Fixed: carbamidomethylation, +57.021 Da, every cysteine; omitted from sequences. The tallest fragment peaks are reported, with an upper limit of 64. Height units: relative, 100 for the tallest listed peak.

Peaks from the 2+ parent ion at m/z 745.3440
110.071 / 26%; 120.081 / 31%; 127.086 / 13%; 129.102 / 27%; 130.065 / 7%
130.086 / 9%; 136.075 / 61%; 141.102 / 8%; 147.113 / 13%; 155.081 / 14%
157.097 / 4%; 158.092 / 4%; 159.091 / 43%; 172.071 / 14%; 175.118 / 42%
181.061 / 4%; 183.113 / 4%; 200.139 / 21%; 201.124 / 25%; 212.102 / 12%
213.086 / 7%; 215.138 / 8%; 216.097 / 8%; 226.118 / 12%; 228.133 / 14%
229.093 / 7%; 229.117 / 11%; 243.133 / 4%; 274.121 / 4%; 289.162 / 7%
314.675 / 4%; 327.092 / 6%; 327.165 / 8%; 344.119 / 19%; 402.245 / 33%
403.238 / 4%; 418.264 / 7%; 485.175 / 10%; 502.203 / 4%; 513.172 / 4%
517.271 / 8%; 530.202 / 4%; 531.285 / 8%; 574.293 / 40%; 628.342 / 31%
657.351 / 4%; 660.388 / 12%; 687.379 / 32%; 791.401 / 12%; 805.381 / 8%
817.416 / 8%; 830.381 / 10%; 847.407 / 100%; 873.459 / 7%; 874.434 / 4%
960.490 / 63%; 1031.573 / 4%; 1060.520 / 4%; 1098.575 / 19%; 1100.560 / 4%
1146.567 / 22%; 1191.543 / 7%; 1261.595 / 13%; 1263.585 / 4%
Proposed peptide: NGGDWLCIGDINR
Certainty: 99%
Alternative assignments: none
Modifications: only the fixed ones | Calculated monoisotopic mass: 1488.6780 Da | Precursor error: -3.0 ppm | Intensity explained: 56% | Bonds covered: 11 of 12 | Protein match: DNASE2 (MEDL_49018, A0A8S3TYD3) | Location: 282-294 | Organism: Mytilus edulis | Measured neutral mass: 1488.673 Da | Residues the ladder does not order: N1-G2
Ion assignments: 175.118 (y1), 289.162 (y2), 402.245 (y3), 517.271 (y4), 574.293 (y5), 687.379 (y6), 847.407 (y7), 960.490 (y8), 1146.567 (y9), 1261.595 (y10), 172.071 (b2), 229.093 (b3), 344.119 (b4), 530.202 (b5), 158.092 (y1-NH3), 830.381 (y7-NH3), 327.092 (b4-NH3), 513.172 (b5-NH3), 502.203 (a5), 200.139 (internal IN-CO), 201.124 (internal DI-CO), 228.133 (internal IN), 229.117 (internal DI), 274.121 (internal LC), 159.091 (immonium W)

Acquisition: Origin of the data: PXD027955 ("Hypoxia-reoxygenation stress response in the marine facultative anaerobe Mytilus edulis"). The sample originates from Mytilus edulis. Recorded for this sample: material: digestive gland mitochondria; extract: phosphoprotein enrichment; treatment: hypoxia-reoxygenation (10 min anoxia, 15 min reoxygenation). Cleaved with trypsin. Measurements were performed with Q Exactive as the instrument.